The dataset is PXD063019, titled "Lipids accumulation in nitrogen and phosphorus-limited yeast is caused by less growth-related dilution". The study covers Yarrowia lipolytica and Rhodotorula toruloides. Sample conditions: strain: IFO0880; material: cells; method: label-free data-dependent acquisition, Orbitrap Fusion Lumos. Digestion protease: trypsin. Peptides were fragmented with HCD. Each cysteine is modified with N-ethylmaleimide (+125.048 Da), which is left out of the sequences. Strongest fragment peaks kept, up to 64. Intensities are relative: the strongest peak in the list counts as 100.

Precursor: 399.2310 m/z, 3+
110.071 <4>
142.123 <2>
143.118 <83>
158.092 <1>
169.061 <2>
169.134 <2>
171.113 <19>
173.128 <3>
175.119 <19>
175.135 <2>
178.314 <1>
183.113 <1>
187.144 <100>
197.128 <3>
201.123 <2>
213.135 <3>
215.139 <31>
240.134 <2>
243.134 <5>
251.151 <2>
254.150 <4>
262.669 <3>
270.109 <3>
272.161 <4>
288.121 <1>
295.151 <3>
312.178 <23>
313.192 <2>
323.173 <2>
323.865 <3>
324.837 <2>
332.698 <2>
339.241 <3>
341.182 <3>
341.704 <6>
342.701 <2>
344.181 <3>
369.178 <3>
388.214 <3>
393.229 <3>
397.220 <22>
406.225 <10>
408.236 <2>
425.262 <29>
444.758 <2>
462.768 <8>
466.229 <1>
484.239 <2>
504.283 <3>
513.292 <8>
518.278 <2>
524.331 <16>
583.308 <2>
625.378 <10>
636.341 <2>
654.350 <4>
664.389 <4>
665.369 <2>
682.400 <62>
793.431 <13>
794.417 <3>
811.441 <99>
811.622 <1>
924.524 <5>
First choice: AVTLEGTVIHR [very strong, 99%]
Mods: none | Chemical formula: C52H90N16O16 | Monoisotopic mass: 1194.6721 Da | Explained intensity: 93% | Bond coverage: 9 of 10 | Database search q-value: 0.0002 | Measured neutral mass: 1194.671 Da | Residues the ladder does not order: A1-V2
Identified fragments:
110.071 <4> immonium H
142.123 <2> ?
143.118 <83> a2
158.092 <1> y1-NH3
169.061 <2> ?
169.134 <2> ?
171.113 <19> b2
173.128 <3> int. VT-CO
175.119 <19> y1
175.135 <2> ?
178.314 <1> ?
183.113 <1> int. VT-H2O
187.144 <100> int. TL-CO
197.128 <3> int. TL-H2O
201.123 <2> int. VT
213.135 <3> y3++
215.139 <31> int. TL
240.134 <2> ?
243.134 <5> int. LE
251.151 <2> int. IH
254.150 <4> b3-H2O
262.669 <3> y4++
270.109 <3> int. EGT-H2O
272.161 <4> b3
288.121 <1> int. EGT
295.151 <3> y2-NH3
312.178 <23> y2
313.192 <2> y5++
323.173 <2> ?
323.865 <3> ?
324.837 <2> ?
332.698 <2> y6-H2O++
339.241 <3> ?
341.182 <3> ?
341.704 <6> y6++
342.701 <2> ?
344.181 <3> int. TLE
369.178 <3> ?
388.214 <3> ?
393.229 <3> parent-H2O+++
397.220 <22> y7-H2O++
406.225 <10> y7++
408.236 <2> y3-NH3
425.262 <29> y3
444.758 <2> ?
462.768 <8> y8++
466.229 <1> ?
484.239 <2> ?
504.283 <3> y9-H2O++
513.292 <8> y9++
518.278 <2> ?
524.331 <16> y4
583.308 <2> ?
625.378 <10> y5
636.341 <2> ?
654.350 <4> b7-H2O
664.389 <4> y6-H2O
665.369 <2> y6-NH3
682.400 <62> y6
793.431 <13> y7-H2O
794.417 <3> y7-NH3
811.441 <99> y7
811.622 <1> ?
924.524 <5> y8